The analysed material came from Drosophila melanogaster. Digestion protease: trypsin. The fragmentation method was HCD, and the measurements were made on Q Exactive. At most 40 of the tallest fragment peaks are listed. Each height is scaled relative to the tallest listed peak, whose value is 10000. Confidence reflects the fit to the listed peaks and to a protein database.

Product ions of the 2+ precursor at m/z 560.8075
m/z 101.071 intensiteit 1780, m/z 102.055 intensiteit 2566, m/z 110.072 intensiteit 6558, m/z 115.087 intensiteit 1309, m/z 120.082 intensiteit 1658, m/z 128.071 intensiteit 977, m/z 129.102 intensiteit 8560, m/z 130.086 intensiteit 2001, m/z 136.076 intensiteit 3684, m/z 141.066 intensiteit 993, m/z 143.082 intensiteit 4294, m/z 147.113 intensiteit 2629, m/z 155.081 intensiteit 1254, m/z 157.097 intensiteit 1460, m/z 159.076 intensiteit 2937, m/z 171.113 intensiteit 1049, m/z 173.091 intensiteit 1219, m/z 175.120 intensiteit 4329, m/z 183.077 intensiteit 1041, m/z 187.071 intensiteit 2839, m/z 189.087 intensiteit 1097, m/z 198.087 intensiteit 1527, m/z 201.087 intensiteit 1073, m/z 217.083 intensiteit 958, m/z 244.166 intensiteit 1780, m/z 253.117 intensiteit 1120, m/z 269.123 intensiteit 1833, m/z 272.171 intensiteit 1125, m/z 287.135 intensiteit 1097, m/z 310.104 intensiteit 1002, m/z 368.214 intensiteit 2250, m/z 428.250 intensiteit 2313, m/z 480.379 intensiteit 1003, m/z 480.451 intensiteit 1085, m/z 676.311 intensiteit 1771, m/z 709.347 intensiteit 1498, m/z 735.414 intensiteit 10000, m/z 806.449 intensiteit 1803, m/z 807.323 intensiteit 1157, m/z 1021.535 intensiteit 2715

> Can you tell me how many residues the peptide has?
It has 11 residues.

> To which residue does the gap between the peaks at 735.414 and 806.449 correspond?
The observed gap, 71.035, agrees with the residue mass of alanine (A), 71.037.

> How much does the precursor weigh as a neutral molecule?
M = (m/z − 1.00728) × 2 = 1119.600 Da.

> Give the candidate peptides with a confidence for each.
VGGTAPTSFKR [almost certain, 99%]

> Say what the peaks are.
120.082,Imm-F
129.102,a2
157.097,b2
175.120,y1
287.135,int. GGTA
368.214,y6(2+)
735.414,y6
806.449,y7
1021.535,y10

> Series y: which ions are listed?
y1, y6, y7 and y10.

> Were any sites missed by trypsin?
1 altogether: after K10.

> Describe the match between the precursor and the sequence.
The calculated m/z equals 560.8091; accordingly, the error equals -2.9 ppm.

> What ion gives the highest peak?
m/z 735.414 is y6: the last 6 residues (PTSFKR), charge 1+.